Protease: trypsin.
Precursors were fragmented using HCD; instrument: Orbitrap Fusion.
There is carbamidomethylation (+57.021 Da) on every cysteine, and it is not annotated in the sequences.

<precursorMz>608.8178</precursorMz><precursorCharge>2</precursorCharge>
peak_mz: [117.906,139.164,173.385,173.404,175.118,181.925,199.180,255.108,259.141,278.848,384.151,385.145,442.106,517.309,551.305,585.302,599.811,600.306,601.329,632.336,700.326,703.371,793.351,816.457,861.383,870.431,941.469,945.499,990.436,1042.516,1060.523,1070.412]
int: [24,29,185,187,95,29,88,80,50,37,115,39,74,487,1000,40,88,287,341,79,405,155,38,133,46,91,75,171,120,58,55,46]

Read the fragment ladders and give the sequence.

The precursor appears at m/z 608.8178 with charge 2+; its neutral mass is 1215.621 Da.

y ladder, read from the C-terminal end, beginning with water plus a proton (19.018):
y1 175.118: +156.100 = R
y 517.309: +342.191 = a gap (could be R + W, in either order)
y 632.336: +115.027 = possibly D
y 703.371: +71.035 = A
y 816.457: +113.086 = L/I
y 945.499: +129.042 = E
Step from the last y ion to MH+: 271.13 = a gap (could be D + R, in either order)

From the N-terminus, the b series, with one proton (1.007) as its origin:
b 585.302: +584.295 = a gap that this step does not resolve
b 700.326: +115.024 = possibly D
b 870.431: +170.105 = a gap (could be A + V, or G + L/I, in either order)
b 941.469: +71.038 = A
b 1042.516: +101.047 = T
From the final b ion to the full peptide (MH+, water subtracted): 156.10 = R

Partial sequence: <271.13>ELA<115.024><170.105>ATR. I and L are not distinguished.

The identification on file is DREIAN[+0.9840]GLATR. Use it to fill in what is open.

- DR: calculated 271.128, observed 271.13
- N[+0.9840]: calculated 115.027, observed 115.024
- GL: calculated 170.106, observed 170.105
Its calculated mass is 1215.621 Da, and the precursor gives 1215.621.

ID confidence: 0.99
Peak labels: {"175.12": "y1", "517.31": "y5", "632.34": "y6", "703.37": "y7", "816.46": "y8", "945.50": "y9", "551.31": "y10++", "585.30": "b5", "700.33": "b6", "870.43": "b8", "941.47": "b9", "1042.52": "b10", "259.14": "y2-NH3", "255.11": "b2-NH3", "384.15": "b3-NH3", "599.81": "parent-H2O++", "600.31": "parent-NH3++"}